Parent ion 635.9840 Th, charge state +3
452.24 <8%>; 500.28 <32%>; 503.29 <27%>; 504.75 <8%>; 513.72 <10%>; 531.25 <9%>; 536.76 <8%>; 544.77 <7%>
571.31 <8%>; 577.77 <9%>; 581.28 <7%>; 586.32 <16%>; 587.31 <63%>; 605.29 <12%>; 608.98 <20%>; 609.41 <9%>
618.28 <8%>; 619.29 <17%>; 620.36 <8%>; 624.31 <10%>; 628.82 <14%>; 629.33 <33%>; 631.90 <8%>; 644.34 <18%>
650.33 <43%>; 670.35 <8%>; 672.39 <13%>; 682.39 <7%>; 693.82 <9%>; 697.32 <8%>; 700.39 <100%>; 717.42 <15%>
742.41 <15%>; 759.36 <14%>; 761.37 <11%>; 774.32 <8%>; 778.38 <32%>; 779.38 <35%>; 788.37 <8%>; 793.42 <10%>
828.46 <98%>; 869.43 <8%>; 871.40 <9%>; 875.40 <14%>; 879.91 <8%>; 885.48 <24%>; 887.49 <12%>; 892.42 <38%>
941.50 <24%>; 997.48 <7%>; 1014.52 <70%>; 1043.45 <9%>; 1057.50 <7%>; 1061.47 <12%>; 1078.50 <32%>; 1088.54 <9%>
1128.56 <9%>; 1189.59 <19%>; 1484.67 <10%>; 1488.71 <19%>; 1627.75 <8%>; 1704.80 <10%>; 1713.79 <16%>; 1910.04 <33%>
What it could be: {"TRLESLQGENQM[Oxidation]LQSR": "99%"}
Modifications: oxidation on M12
Mass error: -3.8 ppm
Share of listed intensity explained: 56%
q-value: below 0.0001
Organism: Homo sapiens
Order not shown by the fragments: T1-E4, L13-R16
Peak assignments:
mz,ion
500.28,b4
503.29,y4
586.32,y5-CH4SO
587.31,b5
628.82,b11^2
650.33,y5
682.39,b6-H2O
693.82,b12-NH3^2
700.39,b6
759.36,y13-H2O^2
761.37,y6-NH3
778.38,y6
828.46,b7
875.40,y7-NH3
885.48,b8
892.42,y7
997.48,b9-NH3
1014.52,b9
1061.47,y9-NH3
1078.50,y9
1128.56,b10
1627.75,b14-NH3
Probably mixed in: AIM[Oxidation]AQLPQEQK [z=2] - y5 629.33, y6 742.41, y8 941.50, y9 1088.54

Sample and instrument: The sample derives from Homo sapiens. Sample details: material: esophageal biopsy. The enzyme used for digestion was trypsin. Instrument of acquisition: timsTOF Pro 2.